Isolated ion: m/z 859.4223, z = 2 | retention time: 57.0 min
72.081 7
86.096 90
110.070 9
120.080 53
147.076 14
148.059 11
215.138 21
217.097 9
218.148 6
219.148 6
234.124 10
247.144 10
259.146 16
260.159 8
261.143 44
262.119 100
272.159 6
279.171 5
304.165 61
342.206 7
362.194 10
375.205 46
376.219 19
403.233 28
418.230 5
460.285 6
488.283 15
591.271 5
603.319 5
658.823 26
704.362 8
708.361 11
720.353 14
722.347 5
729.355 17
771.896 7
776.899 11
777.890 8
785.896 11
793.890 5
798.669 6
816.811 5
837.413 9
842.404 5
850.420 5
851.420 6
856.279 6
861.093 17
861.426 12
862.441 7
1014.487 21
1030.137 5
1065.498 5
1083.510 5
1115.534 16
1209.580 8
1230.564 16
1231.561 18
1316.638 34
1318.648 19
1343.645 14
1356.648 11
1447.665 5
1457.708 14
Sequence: FNIIDTPGHVDFTIE (0.99)
Mods: none
Calculated mass: 1716.8359 Da
Intensity explained: 60%
Species: Methylotuvimicrobium alcaliphilum
Precursor neutral mass: 1716.830 Da
Specificity: one end was not made by the enzyme
Peaks accounted for: 148.06 y1 +E, 261.14 y2 +I, 362.19 y3 +T, 1014.49 y9, 1115.53 y10 +T, 1230.56 y11 +D, 1343.65 y12 +I, 262.12 b2 +FN, 375.21 b3 +I, 488.28 b4 +I, 603.32 b5 +D, 704.36 b6 +T, 1209.58 b11, 1356.65 b12 +F, 1457.71 b13 +T, 729.36 b13++, 785.90 b14++ +I, 842.40 y7-H2O, 720.35 b13-H2O++, 776.90 b14-H2O++, 234.12 a2, 850.42 precursor-H2O++, 215.14 int(TI), 72.08 V immonium, 86.10 L/I immonium, 110.07 H immonium, 120.08 F immonium, 1231.56 y11 isotope

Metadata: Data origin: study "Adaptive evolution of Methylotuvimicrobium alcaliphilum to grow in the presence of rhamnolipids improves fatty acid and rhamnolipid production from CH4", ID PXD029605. Organism: Methylotuvimicrobium alcaliphilum 20Z. Experimental condition: material: cells; medium: Pi medium with methane. The protease used was trypsin. The measurements were made on 6550 iFunnel Q-TOF LC/MS.